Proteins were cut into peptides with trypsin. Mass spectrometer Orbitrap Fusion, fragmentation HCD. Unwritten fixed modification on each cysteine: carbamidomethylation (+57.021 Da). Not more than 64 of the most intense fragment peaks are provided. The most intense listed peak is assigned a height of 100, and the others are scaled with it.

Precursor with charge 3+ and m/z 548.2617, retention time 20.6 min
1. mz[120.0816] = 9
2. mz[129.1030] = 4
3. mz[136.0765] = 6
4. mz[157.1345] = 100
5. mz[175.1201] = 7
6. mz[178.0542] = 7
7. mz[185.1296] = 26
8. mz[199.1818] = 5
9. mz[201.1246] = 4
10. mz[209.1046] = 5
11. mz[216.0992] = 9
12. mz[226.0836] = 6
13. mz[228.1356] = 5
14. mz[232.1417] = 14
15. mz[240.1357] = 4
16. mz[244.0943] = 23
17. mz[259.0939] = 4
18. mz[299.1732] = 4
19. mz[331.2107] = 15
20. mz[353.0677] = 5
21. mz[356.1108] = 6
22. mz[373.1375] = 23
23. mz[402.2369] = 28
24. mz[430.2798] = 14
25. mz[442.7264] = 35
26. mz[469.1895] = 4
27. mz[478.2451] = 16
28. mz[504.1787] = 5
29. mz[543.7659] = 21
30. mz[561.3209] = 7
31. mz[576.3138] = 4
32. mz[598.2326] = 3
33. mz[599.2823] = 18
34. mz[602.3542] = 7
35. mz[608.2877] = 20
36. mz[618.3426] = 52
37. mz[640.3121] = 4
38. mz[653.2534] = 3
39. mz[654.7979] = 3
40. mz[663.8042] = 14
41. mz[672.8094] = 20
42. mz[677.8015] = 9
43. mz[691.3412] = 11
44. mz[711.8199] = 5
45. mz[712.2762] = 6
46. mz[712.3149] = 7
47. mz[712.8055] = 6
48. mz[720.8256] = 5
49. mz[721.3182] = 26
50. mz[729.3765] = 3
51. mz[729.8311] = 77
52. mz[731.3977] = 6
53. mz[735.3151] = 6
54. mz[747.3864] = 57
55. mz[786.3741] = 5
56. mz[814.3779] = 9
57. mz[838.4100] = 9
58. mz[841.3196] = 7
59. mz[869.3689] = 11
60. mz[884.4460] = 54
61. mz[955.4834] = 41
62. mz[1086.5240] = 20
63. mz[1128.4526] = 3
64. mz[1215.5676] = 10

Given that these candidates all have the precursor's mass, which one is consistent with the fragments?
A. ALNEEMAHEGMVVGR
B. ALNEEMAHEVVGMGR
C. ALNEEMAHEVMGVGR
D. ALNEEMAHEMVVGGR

A, that is, ALNEEMAHEGMVVGR. Matched b and y ion counts: 20 for A, 17 for B, 18 for C and 18 for D.

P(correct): 99%
Peak annotations:
  157.13 a2
  729.83 y13++
  747.39 y7
  884.45 y8
  618.34 y6
  955.48 y9
  442.73 y8++
  721.32 y13-NH3++
  185.13 b2
  244.09 int(NE)
  373.14 int(NEE)
  543.77 y10++
  608.29 y11++
  1086.52 y10
  672.81 y12++
  599.28 y11-H2O++
  478.25 y9++
  331.21 y3
  663.80 y12-H2O++
  232.14 y2
  430.28 y4
  1215.57 y11
  216.10 int(NE-CO)
  175.12 y1
  561.32 y5
  226.08 int(NE-H2O)
  504.18 int(NEEM)
  786.37 y14++
  228.14 int(LN)
  209.10 int(AH)
  720.83 y13-H2O++
  259.09 int(EE)
  299.17 b3
  469.19 int(EMAH)
  729.38 y7-H2O